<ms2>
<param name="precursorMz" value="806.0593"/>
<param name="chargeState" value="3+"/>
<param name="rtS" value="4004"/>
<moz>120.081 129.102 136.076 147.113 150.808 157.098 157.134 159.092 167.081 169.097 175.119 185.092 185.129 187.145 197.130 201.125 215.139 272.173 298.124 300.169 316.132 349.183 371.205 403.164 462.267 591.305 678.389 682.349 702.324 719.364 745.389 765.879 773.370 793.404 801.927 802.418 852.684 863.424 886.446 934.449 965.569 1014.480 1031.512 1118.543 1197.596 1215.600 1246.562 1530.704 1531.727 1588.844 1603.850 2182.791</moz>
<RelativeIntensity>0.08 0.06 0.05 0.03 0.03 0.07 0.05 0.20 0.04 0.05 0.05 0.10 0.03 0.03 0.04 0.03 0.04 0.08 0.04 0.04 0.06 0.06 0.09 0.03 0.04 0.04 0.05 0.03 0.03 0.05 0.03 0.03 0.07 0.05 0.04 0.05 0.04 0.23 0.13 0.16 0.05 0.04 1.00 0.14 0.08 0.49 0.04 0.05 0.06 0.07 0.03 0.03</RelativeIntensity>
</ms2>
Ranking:
* AIWIEC[Carbamidomethyl]LPSMPSPAGSQELSSR (prob. 0.99)
Modifications: carbamidomethylation on C6
Theoretical neutral mass: 2415.1563 Da
Error: -0.1 ppm
Backbone bonds with an ion: 14 of 21
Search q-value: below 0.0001
Precursor neutral mass: 2415.156 Da
Order not shown by the fragments: A1-I2, I4-C6, P8-M10, G15-S16
Annotated peaks:
1031.512 → y10
1215.600 → y12
863.424 → y8
159.092 → imm. W
934.449 → y9
1118.543 → y11
886.446 → b7
185.092 → internal PS
371.205 → b3
1197.596 → y12-H2O
272.173 → internal IW-CO
773.370 → b6
157.098 → internal PS-CO
316.132 → internal PSM
349.183 → y3
1530.704 → y15
719.364 → y6
175.119 → y1
157.134 → a2
169.097 → internal PA
167.081 → internal PS-H2O
591.305 → y5
300.169 → internal IW
1014.480 → y10-NH3
462.267 → y4
298.124 → internal PSM-H2O
403.164 → internal IEC[Carbamidomethyl]
201.125 → internal LS
185.129 → b2
765.879 → y15++

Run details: Organism(s): Homo sapiens. The sample: material: laser-microdissected glomeruli (FFPE kidney biopsy). Enzymatic digestion was performed using trypsin.